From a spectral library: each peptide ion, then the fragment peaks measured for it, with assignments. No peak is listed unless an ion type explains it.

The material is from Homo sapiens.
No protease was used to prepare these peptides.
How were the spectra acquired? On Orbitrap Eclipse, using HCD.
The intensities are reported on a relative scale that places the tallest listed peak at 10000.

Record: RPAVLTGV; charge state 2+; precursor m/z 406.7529
Mz = 118.086 ab = 5452 ion = y1;
Mz = 157.097 ab = 1351 ion = y2-H2O;
Mz = 175.108 ab = 10000 ion = y2;
Mz = 276.156 ab = 1441 ion = y3;
Mz = 310.698 ab = 2087 ion = b6-H2O 2+;
Mz = 325.199 ab = 1806 ion = b3;
Mz = 396.273 ab = 4065 ion = a4;
Mz = 424.268 ab = 9221 ion = b4;
Mz = 509.357 ab = 7402 ion = a5;
Mz = 537.352 ab = 7873 ion = b5;
Mz = 610.405 ab = 5560 ion = a6;
Mz = 620.390 ab = 3074 ion = b6-H2O;
Mz = 638.401 ab = 4935 ion = b6;
Mz = 667.428 ab = 2428 ion = a7;
Mz = 695.422 ab = 5947 ion = b7
Conf.: 99%

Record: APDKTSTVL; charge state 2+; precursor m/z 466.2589
Mz = 132.102 ab = 10000 ion = y1;
Mz = 141.102 ab = 3759 ion = a2;
Mz = 169.097 ab = 2202 ion = b2;
Mz = 231.170 ab = 2162 ion = y2;
Mz = 314.208 ab = 2128 ion = y3-H2O;
Mz = 341.182 ab = 2494 ion = int PDK;
Mz = 412.219 ab = 1192 ion = b4;
Mz = 430.740 ab = 4125 ion = y8 2+;
Mz = 513.267 ab = 1680 ion = b5;
Mz = 630.309 ab = 1273 ion = int PDKTST;
Mz = 673.351 ab = 2265 ion = a7;
Mz = 683.336 ab = 4964 ion = b7-H2O;
Mz = 701.347 ab = 5887 ion = b7;
Mz = 763.419 ab = 1821 ion = y7;
Mz = 782.405 ab = 2420 ion = b8-H2O;
Mz = 800.416 ab = 3461 ion = b8
Conf.: 98%

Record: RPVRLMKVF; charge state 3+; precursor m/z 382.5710
Mz = 120.081 ab = 10000 ion = immonium F;
Mz = 166.087 ab = 2656 ion = y1;
Mz = 254.162 ab = 317 ion = b2;
Mz = 255.169 ab = 652 ion = b4 2+;
Mz = 311.712 ab = 236 ion = b5 2+;
Mz = 377.232 ab = 683 ion = b6 2+;
Mz = 432.768 ab = 653 ion = b7-NH3 2+;
Mz = 441.280 ab = 3977 ion = b7 2+;
Mz = 481.808 ab = 343 ion = b8-H2O 2+;
Mz = 490.811 ab = 560 ion = b8 2+;
Mz = 492.305 ab = 315 ion = b4-NH3;
Mz = 605.389 ab = 381 ion = b5-NH3;
Mz = 725.450 ab = 984 ion = int PVRLMK;
Mz = 736.429 ab = 585 ion = b6-NH3
Conf.: 99%